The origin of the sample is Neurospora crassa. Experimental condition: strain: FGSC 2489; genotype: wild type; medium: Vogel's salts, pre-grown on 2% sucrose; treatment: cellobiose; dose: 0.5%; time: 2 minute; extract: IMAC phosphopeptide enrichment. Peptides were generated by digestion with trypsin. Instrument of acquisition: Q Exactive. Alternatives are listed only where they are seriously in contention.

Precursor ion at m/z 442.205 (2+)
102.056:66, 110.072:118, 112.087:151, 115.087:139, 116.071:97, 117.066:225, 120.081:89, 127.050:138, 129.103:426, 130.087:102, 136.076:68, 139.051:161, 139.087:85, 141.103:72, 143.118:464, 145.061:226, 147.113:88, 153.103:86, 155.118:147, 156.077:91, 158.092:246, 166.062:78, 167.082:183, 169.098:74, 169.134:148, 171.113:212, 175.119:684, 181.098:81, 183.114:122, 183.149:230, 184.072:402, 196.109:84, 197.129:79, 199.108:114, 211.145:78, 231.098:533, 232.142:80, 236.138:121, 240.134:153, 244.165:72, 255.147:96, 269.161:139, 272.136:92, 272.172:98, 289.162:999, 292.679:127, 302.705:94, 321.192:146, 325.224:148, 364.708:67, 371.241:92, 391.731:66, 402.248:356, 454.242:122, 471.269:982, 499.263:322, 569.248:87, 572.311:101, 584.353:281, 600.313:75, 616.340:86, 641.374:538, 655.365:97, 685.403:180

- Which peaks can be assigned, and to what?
  * 112.09 = imm(R-NH3)
* 117.07 = a2
* 127.05 = b2-H2O
* 143.12 = int. GL-CO
* 145.06 = b2
* 158.09 = y1-NH3
* 171.11 = int. GL
* 175.12 = y1
* 184.07 = b3-H2O
* 232.14 = y2
* 236.14 = y5-H3PO4²⁺
* 272.14 = y3-NH3
* 289.16 = y3
* 292.68 = y6-H3PO4²⁺
* 321.19 = y7-H3PO4²⁺
* 364.71 = y8-H3PO4²⁺
* 402.25 = y4
* 471.27 = y5-H3PO4
* 569.25 = y5
* 584.35 = y6-H3PO4
* 641.37 = y7-H3PO4

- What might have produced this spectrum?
  GSGLS(+79.97)LGGR
Estimated confidence: 99%

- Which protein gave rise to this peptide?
  Protein sip-5 (sip-5, Q7S6X4), residues 716 to 724.